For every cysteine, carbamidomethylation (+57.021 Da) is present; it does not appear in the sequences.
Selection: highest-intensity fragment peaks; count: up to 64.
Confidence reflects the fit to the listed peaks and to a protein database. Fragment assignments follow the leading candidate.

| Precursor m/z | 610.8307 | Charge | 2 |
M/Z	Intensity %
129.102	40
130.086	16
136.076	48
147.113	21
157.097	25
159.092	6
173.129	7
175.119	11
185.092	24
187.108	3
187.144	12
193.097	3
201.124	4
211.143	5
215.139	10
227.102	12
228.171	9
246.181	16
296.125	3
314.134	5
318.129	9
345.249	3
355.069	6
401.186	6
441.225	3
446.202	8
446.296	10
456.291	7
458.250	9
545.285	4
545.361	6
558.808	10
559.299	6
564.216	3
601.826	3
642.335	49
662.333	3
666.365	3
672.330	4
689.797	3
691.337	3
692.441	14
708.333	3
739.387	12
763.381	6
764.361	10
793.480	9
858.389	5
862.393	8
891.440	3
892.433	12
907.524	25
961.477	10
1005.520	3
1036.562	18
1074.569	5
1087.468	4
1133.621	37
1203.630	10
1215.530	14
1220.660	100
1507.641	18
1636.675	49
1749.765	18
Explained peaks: 147.113: y1 +K; 246.181: y2 +V; 345.249: y3 +V; 446.296: y4 +T; 545.361: y5 +V; 793.480: y7 +TF; 907.524: y8 +N; 1036.562: y9 +E; 1133.621: y10 +P; 185.092: b2 +SP; 314.134: b3 +E; 129.102: y1-H2O; 130.086: y1-NH3; 228.171: y2-H2O; 296.125: b3-H2O; 157.097: a2; 601.826: prec-H2O++
Candidate: SPENTFVTVVK
Posterior probability: 99%
PTMs: none; Mass error: +1.6 ppm; Explained intensity: 33%; Cleavages seen: 9 of 10; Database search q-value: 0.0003

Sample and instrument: The sample was sourced from Nematostella vectensis. Proteins were proteolysed with trypsin. Instrument used: Q Exactive. Fragment peaks have been charge-reduced to 1+ wherever their charge could be determined.